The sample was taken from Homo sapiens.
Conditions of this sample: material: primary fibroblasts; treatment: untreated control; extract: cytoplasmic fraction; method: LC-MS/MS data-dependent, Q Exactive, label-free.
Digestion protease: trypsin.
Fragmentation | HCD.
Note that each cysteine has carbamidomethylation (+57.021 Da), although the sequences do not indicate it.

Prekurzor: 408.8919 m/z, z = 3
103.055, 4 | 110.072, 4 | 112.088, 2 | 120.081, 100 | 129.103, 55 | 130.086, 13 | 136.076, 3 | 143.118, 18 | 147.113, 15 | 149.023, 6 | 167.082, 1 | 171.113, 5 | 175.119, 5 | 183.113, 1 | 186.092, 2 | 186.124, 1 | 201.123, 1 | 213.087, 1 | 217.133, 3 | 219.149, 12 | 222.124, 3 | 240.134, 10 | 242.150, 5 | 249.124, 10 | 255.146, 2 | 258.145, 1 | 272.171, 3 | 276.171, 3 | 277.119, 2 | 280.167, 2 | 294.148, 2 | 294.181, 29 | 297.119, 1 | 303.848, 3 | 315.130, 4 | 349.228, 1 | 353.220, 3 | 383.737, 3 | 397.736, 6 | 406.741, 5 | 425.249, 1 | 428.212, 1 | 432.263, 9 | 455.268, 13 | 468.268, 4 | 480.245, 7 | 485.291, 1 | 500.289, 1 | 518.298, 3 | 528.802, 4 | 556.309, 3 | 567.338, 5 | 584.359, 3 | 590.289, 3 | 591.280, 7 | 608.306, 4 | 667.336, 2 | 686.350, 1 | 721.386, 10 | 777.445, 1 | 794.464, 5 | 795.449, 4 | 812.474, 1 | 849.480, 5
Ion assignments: 147.113 y1 +K; 294.181 y2 +F; 480.245 y4 +AD; 608.306 y5 +Q; 721.386 y6 +L; 849.480 y7 +K; 425.249 y7++; 129.103 y1-H2O; 130.086 y1-NH3; 276.171 y2-H2O; 590.289 y5-H2O; 591.280 y5-NH3; 219.149 a2; 240.134 EK-H2O internal; 242.150 LQ internal; 249.124 FE-CO internal; 258.145 EK internal; 277.119 FE internal; 315.130 QAD internal; 428.212 LQAD internal; 518.298 FEKL internal; 120.081 immonium F
Peptide matches:
- VFEKLQADFK (0.99)
Modifications: none
Elemental formula: C58H89N13O16
Intensity explained: 67%
Cleavages seen: 6 of 9
Protein's organism: Homo sapiens
Order not shown by the fragments: V1-E3, A7-D8